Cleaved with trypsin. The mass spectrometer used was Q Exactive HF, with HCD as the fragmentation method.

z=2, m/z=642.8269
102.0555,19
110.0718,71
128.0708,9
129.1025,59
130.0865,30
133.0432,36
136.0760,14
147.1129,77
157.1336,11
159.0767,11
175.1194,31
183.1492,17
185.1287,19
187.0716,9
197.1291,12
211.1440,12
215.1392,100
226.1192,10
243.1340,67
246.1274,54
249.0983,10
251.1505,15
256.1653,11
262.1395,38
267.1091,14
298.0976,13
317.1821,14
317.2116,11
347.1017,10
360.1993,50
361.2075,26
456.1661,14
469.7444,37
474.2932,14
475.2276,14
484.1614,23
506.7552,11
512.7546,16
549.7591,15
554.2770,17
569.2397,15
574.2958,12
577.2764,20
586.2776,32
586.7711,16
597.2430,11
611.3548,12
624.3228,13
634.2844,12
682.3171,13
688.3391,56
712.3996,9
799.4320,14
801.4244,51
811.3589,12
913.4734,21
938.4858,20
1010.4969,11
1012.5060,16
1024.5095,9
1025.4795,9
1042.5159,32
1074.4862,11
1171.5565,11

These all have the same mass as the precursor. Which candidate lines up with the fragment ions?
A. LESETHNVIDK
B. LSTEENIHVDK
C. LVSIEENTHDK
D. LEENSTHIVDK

Answer D: LEENSTHIVDK. How many b and y ions match? 8 for A, 6 for B, 4 for C and 13 for D.

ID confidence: almost certain
What each peak is:
* 147.1129 = y1
* 262.1395 = y2
* 361.2075 = y3
* 474.2932 = y4
* 611.3548 = y5
* 712.3996 = y6
* 799.4320 = y7
* 913.4734 = y8
* 1042.5159 = y9
* 1171.5565 = y10
* 586.2776 = y10 2+
* 243.1340 = b2
* 811.3589 = b7
* 129.1025 = y1-H2O
* 130.0865 = y1-NH3
* 1024.5095 = y9-H2O
* 512.7546 = y9-H2O 2+
* 577.2764 = y10-H2O 2+
* 215.1392 = a2
* 251.1505 = HI internal
* 102.0555 = imm(E)
* 110.0718 = imm(H)